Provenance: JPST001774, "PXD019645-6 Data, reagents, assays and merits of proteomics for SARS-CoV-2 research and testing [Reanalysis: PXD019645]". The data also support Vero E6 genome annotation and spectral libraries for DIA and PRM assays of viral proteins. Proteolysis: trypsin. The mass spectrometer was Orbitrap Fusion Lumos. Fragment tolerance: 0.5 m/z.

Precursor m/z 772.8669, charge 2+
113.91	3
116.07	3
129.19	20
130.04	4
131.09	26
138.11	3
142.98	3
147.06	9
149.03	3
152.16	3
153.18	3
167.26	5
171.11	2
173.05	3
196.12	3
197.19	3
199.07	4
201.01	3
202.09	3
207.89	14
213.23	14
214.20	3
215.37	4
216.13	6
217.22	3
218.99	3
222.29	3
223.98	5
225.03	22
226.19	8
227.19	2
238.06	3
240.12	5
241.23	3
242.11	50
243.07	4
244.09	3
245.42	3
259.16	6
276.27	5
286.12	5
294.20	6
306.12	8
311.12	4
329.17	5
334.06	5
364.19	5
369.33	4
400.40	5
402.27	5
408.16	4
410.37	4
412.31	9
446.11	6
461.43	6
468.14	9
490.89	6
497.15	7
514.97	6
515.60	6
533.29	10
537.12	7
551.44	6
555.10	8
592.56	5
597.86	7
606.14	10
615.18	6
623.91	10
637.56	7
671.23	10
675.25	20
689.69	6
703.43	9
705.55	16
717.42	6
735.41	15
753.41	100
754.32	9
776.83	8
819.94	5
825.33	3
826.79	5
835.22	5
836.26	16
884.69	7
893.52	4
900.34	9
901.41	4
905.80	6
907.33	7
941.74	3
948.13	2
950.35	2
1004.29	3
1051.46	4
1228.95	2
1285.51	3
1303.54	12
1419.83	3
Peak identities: 147.06 -> y1 | 294.20 -> y2 | 468.14 -> y4 | 753.41 -> y7 | 900.34 -> y8 | 1303.54 -> y13 | 242.11 -> b2 | 329.17 -> b3 | 129.19 -> y1-H2O | 364.19 -> y3-NH3 | 735.41 -> y7-H2O | 1285.51 -> y13-H2O | 225.03 -> b2-NH3 | 311.12 -> b3-H2O | 412.31 -> b4-H2O | 402.27 -> a4 | 754.32 -> y7 13C | 901.41 -> y8 13C
Proposed peptide: LQSTGSAM(+15.99)PTSSSFK (prob. 99%)
Modifications: oxidation on M8
Chemical formula: C64H105N17O25S
Calculated mass: 1543.7188 Da
Error: +0.3 ppm
Bonds covered: 7 of 14
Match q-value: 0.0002
Neutral mass: 1543.719 Da
Residues the ladder does not order: L1-Q2, T4-A7, P9-S11